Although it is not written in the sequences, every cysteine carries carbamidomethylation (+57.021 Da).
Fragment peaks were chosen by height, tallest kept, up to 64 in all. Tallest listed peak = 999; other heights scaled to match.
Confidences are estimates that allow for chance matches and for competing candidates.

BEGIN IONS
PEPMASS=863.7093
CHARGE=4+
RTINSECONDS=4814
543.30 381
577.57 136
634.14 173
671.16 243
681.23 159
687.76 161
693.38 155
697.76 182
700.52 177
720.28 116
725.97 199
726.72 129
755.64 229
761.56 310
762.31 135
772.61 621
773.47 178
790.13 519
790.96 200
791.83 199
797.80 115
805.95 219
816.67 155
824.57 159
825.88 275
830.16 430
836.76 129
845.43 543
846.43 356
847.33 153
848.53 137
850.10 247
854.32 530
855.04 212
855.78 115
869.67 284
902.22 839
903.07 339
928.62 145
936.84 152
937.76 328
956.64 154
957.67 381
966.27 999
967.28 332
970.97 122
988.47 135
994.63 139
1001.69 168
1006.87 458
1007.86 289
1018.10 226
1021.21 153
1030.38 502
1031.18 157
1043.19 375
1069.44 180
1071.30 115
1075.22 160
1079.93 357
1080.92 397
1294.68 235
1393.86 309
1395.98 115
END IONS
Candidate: VILFIDELHTLVGAGASGDGSMDAANLLKPSLAR
Match confidence: almost certain, 99%
Modified residues: none; Chemical formula: C152H251N41O48S; Theoretical neutral mass: 3450.8181 Da; Precursor error: -2.9 ppm; Explained intensity: 46%; Bond coverage: 12 of 33; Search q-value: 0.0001; Protein match: ATP-dependent Clp protease subunit, heat shock protein 78 (HSP78), putative (10C8.315, Q587G1); Residues: 208-241; Taxon: Trypanosoma brucei; Neutral mass: 3450.808 Da; Residues the ladder does not order: V1-I2, F4-L11, S17-D19, G20-S21, M22-D23, A24-K29, P30-R34
What each peak is:
543.30 → y5
577.57 → y11++
700.52 → y13++
720.28 → y23+++
725.97 → b13++
761.56 → b14++
772.61 → y15++
790.13 → b15++
830.16 → y16++ or b7
902.22 → y18++
937.76 → y19++
966.27 → y20++
994.63 → y9-NH3
1001.69 → y21++
1018.10 → b21-H2O++
1030.38 → y22++
1043.19 → y31+++
1079.93 → y23++
1080.92 → y32+++
1294.68 → b11
1393.86 → b12

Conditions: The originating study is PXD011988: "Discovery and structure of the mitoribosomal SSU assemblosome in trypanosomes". The sample was sourced from Trypanosoma brucei brucei TREU927. Sample conditions: strain: TREU927; material: affinity-purified mitoribosomal small subunit assembly intermediate. The enzyme used for digestion was trypsin. Data acquired on LTQ Orbitrap Elite. Expect fragment mass errors of up to 0.5 m/z.